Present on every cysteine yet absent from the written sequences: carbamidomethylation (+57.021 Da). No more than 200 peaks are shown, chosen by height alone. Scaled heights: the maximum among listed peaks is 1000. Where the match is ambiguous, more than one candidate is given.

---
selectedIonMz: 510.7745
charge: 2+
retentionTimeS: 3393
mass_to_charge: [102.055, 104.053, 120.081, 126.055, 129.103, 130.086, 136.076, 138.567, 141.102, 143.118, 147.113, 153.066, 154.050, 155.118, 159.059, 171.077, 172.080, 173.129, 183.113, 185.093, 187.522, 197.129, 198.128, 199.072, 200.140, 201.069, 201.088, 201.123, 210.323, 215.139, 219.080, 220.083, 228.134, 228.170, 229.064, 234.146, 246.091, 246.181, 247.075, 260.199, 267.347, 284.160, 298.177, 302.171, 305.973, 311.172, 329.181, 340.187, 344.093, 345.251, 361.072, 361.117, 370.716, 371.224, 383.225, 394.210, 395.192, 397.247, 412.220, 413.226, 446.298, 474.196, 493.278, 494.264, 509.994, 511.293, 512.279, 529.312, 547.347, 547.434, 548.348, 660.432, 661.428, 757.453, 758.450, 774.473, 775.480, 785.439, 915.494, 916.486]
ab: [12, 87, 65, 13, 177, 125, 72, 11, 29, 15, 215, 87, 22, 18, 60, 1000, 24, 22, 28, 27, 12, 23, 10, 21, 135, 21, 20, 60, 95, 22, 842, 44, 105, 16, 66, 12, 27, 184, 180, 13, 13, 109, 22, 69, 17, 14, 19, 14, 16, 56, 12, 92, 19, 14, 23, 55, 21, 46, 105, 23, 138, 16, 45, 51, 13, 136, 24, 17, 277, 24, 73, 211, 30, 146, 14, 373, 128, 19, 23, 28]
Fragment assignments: M immonium (104.05); y1-H2O (129.10); y1-NH3 (130.09); y1 (147.11); internal TV-CO (173.13); internal TV-H2O (183.11); internal NL-CO (200.14); internal TV (201.12); y4-NH3^2 (215.14); a2 (219.08); a2 iso1 (220.08); internal NL (228.13); y2-H2O (228.17); b2-H2O (229.06); internal MN (246.09); y2 (246.18); b2 (247.08); internal TTV-H2O (284.16); internal TTV (302.17); internal NLT-H2O (311.17); internal NLT (329.18); b3-NH3 (344.09); y3 (345.25); b3 (361.12); y4 (446.30); b4 (474.20); y5 (547.35); y5 iso1 (548.35); y6 (660.43); y7-NH3 (757.45); y7-NH3 iso1 (758.45); y7 (774.47); y7 iso1 (775.48)
Best hit: DMNLTTVVK
Est. probability: 99%
Modifications: none
Calculated mass: 1019.5321 Da
Precursor error: +2.3 ppm
Matched intensity: 62%
Protein: 5-nitroimidazole antibiotic resistance protein (CD630_14590, Q18BX7)
Residues: 134-142
Organism: Clostridioides difficile
Observed mass: 1019.534 Da

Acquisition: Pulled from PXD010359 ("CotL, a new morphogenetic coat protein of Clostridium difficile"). The sample analysed here came from Clostridioides difficile 630. Cleaved with trypsin. Fragmentation by HCD; spectra measured on Q Exactive HF.